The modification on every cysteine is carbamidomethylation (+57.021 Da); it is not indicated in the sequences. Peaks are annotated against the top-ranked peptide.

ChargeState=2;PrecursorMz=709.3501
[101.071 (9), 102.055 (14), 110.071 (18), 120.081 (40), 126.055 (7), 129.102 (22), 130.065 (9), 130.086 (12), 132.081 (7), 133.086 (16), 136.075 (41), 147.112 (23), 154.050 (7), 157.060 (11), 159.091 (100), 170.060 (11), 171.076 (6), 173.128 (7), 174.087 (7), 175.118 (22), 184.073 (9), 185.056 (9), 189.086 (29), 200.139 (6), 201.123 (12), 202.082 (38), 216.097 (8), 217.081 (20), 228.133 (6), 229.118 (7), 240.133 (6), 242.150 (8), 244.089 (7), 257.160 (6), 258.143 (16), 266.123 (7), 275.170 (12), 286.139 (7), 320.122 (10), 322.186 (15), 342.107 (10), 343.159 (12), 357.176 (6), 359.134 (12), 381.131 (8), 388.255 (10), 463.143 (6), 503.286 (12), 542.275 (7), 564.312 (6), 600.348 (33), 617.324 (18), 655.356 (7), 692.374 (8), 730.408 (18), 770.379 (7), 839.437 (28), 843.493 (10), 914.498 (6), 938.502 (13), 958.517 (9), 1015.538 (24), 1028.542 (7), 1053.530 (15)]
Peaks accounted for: W immonium (159.091), a2 (189.086), y9 (1015.538), y1 (147.112), y1-18 (129.102), b2 (217.081), y5 (617.324), y6 (730.408), y2-17 (258.143), E immonium (102.055), internal WGD (359.134), y1-17 (130.086), internal LND (343.159), y2 (275.170), y4 (503.286), y3 (388.255), y7 (843.493), y8 (958.517), Q immonium (101.071), internal GDL (286.139), internal DLQ (357.176), y2-18 (257.160)
Proposed peptides:
#1 SEWGDLLNDLQK (very high, 99%)
Formula: C62H96N16O22 | Bonds covered: 10 of 11 | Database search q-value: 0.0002 | Neutral mass: 1416.686 Da

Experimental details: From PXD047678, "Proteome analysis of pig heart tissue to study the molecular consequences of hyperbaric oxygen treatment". The origin of the sample is Sus scrofa domesticus. Experimental condition: material: heart tissue (left ventricle); treatment: control (normobaric ventilation); extract: Triton X-100 insoluble pellet (myofilaments). Cleavage enzyme: trypsin. Precursors were fragmented using HCD; instrument: Q Exactive.